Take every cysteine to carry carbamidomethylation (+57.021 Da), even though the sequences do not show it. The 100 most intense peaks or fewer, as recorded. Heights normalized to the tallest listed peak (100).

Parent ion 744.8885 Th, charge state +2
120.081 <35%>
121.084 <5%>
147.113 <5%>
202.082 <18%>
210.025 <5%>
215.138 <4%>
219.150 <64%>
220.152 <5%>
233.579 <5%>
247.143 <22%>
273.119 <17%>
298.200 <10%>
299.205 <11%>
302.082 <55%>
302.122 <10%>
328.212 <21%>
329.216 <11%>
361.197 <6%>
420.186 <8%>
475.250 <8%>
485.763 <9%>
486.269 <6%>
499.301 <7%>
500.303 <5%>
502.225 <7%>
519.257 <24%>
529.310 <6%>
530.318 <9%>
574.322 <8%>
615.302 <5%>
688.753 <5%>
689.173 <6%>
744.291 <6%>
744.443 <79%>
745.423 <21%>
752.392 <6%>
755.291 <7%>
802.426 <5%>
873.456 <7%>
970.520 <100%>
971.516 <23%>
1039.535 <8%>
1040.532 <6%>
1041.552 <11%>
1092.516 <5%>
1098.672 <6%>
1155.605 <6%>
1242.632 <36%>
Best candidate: FVSNAPAEVVAQEK - 0.99
Theoretical neutral mass: 1487.7620 Da
Precursor error: +0.3 ppm
Share of listed intensity explained: 56%
Backbone bonds with an ion: 9 of 13
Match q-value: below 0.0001
Stretches of unproven order: F1-V2, E8-V9, A11-E13
Peak identities: 147.11 y1 | 475.25 y4 | 574.32 y5 | 802.43 y7 | 873.46 y8 | 970.52 y9 | 485.76 y9++ | 1041.55 y10 | 1155.61 y11 | 1242.63 y12 | 247.14 b2 | 519.26 b5 | 502.23 b5-NH3 | 219.15 a2 | 202.08 int(SN) | 273.12 int(SNA) | 120.08 imm F | 121.08 imm F M+1 | 220.15 a2 M+1 | 486.27 y9++ M+1 | 971.52 y9 M+1

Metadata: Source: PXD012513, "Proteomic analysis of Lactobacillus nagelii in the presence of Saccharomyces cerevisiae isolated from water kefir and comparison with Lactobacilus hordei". Conditions of this sample: organism: Liquorilactobacillus hordei; strain: TMW 1.1822; material: whole culture cells; treatment: none (single culture); time: 10 hour; medium: water kefir medium. The digest was prepared with trypsin. How were the spectra acquired? On Q Exactive HF, using HCD.